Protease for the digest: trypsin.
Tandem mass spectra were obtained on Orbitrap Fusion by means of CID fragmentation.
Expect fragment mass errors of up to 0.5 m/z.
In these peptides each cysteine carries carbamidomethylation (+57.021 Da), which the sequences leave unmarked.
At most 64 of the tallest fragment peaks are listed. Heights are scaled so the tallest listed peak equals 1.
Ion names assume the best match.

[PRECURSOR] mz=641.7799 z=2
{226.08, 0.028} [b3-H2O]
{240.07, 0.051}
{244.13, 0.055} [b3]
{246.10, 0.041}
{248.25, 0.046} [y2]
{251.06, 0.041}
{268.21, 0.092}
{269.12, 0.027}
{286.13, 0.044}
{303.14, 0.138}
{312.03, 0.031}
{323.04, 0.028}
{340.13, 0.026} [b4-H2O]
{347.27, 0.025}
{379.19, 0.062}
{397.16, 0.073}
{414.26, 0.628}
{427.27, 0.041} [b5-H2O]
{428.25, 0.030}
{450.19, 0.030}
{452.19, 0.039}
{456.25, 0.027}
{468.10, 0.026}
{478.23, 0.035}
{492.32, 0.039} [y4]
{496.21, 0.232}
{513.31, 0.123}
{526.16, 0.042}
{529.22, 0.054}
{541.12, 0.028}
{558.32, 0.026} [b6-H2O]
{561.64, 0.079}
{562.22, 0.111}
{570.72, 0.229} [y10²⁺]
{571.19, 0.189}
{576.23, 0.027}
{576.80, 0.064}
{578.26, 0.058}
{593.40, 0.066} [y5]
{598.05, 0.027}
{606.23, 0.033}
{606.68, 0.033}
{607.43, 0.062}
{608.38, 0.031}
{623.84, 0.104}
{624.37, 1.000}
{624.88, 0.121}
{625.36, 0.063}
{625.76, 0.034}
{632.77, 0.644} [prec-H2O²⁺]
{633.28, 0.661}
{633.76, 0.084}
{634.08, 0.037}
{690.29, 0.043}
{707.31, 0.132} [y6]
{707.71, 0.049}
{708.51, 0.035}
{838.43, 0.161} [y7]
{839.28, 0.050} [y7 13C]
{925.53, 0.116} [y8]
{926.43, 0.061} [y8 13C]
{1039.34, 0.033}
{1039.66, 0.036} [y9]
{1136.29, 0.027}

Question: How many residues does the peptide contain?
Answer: 12 residues.

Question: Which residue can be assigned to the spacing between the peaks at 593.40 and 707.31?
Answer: Between the peaks lies a gap of 113.91, matching asparagine (N), for which the residue mass is 114.04.

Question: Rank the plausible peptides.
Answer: {"AATNSMNTDETK": 0.99}

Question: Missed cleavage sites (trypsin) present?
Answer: Missed sites: 0.

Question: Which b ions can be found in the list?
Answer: b3.

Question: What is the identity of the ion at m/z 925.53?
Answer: The ion observed at m/z 925.53 is y8. It represents the last 8 residues (SMNTDETK), charge 1+.